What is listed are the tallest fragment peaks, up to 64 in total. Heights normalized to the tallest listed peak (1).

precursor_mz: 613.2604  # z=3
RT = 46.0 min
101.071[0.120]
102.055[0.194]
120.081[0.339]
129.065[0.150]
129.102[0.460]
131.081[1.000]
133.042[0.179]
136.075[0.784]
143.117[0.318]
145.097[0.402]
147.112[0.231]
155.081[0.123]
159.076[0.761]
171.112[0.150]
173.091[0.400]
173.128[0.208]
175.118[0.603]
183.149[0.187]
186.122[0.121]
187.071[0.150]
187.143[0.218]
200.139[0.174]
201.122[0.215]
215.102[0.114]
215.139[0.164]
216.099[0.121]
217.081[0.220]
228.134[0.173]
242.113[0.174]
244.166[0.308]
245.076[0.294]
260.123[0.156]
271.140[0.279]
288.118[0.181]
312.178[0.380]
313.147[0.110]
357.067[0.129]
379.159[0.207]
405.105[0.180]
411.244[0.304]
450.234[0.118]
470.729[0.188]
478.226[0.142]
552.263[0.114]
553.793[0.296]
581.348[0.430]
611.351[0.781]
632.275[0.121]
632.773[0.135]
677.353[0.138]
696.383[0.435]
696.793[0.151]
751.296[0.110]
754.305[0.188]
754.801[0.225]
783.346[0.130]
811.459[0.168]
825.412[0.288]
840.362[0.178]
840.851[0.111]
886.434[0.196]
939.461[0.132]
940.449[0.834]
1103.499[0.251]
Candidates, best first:
  SATADEC(+57.02)YN(+0.98)EDGLVHR: very high, 99%
Molecular formula: C74H112N22O31S
Matched intensity: 63%
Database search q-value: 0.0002
Residues the ladder does not order: S1-A2, G12-L13
Ions assigned:
| m/z | ion |
|---|---|
| 102.055 | imm. E |
| 131.081 | a2 |
| 133.042 | imm. C(cam) |
| 136.075 | imm. Y |
| 143.117 | int(GL-CO) |
| 145.097 | int(AT-CO) |
| 155.081 | int(AT-H2O) |
| 159.076 | b2 |
| 171.112 | int(GL) |
| 173.091 | int(AT) |
| 175.118 | y1 |
| 187.071 | int(AD) |
| 217.081 | int(DE-CO) |
| 242.113 | b3-H2O |
| 245.076 | int(DE) |
| 260.123 | b3 |
| 288.118 | int(TAD) |
| 312.178 | y2 |
| 313.147 | b4-H2O |
| 405.105 | int(DEC(+57.02)) |
| 411.244 | y3 |
| 470.729 | y8 2+ |
| 552.263 | y9 2+ |
| 581.348 | y5 |
| 632.275 | y10 2+ |
| 632.773 | y10 2+ 13C |
| 696.383 | y6 |
| 696.793 | y11 2+ |
| 754.305 | y12 2+ |
| 754.801 | y12 2+ 13C |
| 825.412 | y7 |
| 840.362 | y14 2+ |
| 940.449 | y8 |
| 1103.499 | y9 |

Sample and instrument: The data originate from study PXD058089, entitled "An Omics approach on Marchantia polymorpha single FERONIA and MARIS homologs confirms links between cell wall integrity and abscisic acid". Sampled organism(s): Marchantia polymorpha. enzyme=trypsin. Run on Q Exactive Plus, fragmented with HCD.